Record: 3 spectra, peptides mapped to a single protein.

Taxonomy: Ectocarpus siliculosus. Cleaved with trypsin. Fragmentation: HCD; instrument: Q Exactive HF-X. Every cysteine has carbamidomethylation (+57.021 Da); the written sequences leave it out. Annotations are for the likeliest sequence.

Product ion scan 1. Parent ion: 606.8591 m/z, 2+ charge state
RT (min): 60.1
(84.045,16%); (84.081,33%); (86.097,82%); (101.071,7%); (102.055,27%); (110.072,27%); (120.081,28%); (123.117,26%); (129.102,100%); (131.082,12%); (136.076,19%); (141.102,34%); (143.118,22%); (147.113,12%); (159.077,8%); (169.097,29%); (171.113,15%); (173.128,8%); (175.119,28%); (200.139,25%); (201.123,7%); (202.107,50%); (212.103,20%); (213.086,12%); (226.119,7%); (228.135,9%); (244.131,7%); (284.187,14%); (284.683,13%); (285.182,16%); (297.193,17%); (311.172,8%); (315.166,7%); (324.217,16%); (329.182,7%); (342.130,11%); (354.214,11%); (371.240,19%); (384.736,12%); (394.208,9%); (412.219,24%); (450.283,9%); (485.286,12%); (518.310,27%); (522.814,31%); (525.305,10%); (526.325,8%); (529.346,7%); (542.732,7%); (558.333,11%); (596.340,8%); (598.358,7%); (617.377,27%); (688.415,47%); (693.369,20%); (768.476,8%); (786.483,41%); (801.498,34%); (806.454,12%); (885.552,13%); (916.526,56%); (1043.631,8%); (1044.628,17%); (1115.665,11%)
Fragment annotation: 175.119 [y1+ +R]; 371.240 [y3+ +PV]; 518.310 [y4+ +F]; 617.377 [y5+ +V]; 688.415 [y6+ +A]; 801.498 [y7+ +L]; 916.526 [y8+ +D]; 1044.628 [y9+ +K]; 522.814 [y9++]; 1115.665 [y10+ +A]; 558.333 [y10++]; 169.097 [b2+ +PA]; 297.193 [b3+ +K]; 412.219 [b4+ +D]; 525.305 [b5+ +L]; 596.340 [b6+ +A]; 354.214 [y3-NH3+]; 394.208 [b4-H2O+]; 141.102 [a2+]; 143.118 [int. AV-CO]; 171.113 [int. AV]; 200.139 [int. AK]; 244.131 [int. KD]; 315.166 [int. AKD]; 84.081 [Imm-K-NH3]; 86.097 [Imm-L/I]; 120.081 [Imm-F]
Top hit: PAKDLAVFPVR, probability 99%

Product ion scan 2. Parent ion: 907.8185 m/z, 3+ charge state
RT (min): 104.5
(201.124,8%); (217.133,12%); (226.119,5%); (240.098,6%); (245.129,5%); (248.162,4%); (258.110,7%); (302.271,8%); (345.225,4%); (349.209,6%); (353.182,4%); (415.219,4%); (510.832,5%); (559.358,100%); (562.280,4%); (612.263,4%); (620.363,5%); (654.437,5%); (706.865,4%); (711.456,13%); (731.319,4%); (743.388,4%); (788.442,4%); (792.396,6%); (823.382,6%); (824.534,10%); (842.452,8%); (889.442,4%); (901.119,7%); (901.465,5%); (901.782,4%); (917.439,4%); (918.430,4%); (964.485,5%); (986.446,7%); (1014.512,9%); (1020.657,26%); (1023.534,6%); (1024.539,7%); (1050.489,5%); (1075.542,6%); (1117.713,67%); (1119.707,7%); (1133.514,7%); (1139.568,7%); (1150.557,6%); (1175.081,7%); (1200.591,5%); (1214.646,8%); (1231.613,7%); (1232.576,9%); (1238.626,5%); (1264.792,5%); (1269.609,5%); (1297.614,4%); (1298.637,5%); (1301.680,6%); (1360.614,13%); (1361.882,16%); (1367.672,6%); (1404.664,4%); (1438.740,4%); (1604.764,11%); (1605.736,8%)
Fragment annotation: 345.225 [y3+ +LGR]; 654.437 [y6+ +PLV]; 711.456 [y7+ +G]; 824.534 [y8+ +L]; 1020.657 [y10+ +PV]; 510.832 [y10++]; 1117.713 [y11+ +P]; 559.358 [y11++]; 1264.792 [y12+ +F]; 201.124 [b2+ +SL]; 743.388 [b7+]; 842.452 [b8+ +V]; 1014.512 [b10+ +GD]; 1200.591 [b11+ +W]; 1360.614 [b12+ +C]; 1604.764 [b14+ +PF]; 1139.568 [b21++]; 217.133 [int. PF-CO]; 245.129 [int. PF]
Top hit: SLEDGKLVGDWCPFPPVLGPLVLGR, probability 99%

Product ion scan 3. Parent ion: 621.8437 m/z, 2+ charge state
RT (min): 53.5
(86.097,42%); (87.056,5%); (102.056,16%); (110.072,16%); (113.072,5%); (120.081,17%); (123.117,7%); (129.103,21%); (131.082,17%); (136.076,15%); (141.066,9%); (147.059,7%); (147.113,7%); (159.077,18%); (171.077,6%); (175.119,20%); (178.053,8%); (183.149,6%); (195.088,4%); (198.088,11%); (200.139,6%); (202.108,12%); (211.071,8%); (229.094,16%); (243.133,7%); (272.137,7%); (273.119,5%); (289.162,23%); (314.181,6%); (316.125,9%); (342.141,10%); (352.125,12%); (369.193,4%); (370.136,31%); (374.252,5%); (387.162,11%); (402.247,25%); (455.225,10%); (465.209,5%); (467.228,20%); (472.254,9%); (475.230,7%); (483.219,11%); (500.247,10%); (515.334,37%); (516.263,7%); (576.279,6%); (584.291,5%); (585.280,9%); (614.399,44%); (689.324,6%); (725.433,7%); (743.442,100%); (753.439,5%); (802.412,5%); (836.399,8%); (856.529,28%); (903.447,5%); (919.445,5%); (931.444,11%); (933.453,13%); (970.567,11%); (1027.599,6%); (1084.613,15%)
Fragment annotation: 175.119 [y1+ +R]; 289.162 [y2+ +N]; 402.247 [y3+ +I]; 515.334 [y4+ +L]; 614.399 [y5+ +V]; 743.442 [y6+ +Q(+0.98)]; 856.529 [y7+ +I]; 970.567 [y8+ +N]; 1027.599 [y9+ +G]; 1084.613 [y10+ +G]; 159.077 [b2+ +AS]; 273.119 [b4+ +GG]; 387.162 [b5+ +N]; 500.247 [b6+ +I]; 272.137 [y2-NH3+]; 141.066 [b2-H2O+]; 198.088 [b3-H2O+]; 370.136 [b5-NH3+]; 483.219 [b6-NH3+]; 131.082 [a2+]; 472.254 [a6+]; 229.094 [int. GGN]; 243.133 [int. IQ(+0.98)]; 316.125 [int. SGGN]; 86.097 [Imm-L/I]; 87.056 [Imm-N]
Top hit: ASGGNIQ(+0.98)VLINR, probability 99%

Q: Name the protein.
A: Ferredoxin component (Esi_0059_0038, D8LQ48).

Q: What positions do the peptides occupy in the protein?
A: SLEDGKLVGDWCPFPPVLGPLVLGR (119-143), PAKDLAVFPVR (146-156), ASGGNIQVLINR (157-168).

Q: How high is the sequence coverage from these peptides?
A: 48 of the 194 residues, or 25%.